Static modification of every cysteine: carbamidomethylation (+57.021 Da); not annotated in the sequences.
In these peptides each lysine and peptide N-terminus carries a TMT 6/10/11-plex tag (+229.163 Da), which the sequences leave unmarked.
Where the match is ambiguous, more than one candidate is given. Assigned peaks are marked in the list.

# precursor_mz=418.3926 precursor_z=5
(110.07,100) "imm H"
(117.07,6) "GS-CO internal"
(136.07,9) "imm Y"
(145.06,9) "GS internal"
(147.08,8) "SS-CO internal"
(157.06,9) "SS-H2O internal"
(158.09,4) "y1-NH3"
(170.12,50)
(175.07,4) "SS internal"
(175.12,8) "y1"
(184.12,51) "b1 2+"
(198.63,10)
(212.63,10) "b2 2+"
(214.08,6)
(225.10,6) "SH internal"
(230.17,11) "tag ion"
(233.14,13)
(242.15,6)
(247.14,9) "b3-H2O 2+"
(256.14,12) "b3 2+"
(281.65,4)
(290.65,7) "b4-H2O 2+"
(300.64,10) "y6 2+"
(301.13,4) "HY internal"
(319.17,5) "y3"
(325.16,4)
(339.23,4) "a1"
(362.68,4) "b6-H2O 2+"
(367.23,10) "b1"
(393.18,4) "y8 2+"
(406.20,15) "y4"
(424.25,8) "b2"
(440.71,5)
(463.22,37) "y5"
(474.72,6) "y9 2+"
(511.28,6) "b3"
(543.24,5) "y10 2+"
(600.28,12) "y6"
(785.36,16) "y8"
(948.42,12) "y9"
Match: HGSSSGSSSHYGQHGSGSR, confident
Calculated mass: 2086.9368 Da
Matched intensity: 81%
Cleavages seen: 11 of 18
Residues the ladder does not order: S4-S9, G12-Q13, G17-S18

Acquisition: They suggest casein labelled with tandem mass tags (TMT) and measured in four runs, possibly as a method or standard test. The protein sample was treated with trypsin for digestion. Tandem mass spectra were obtained by HCD.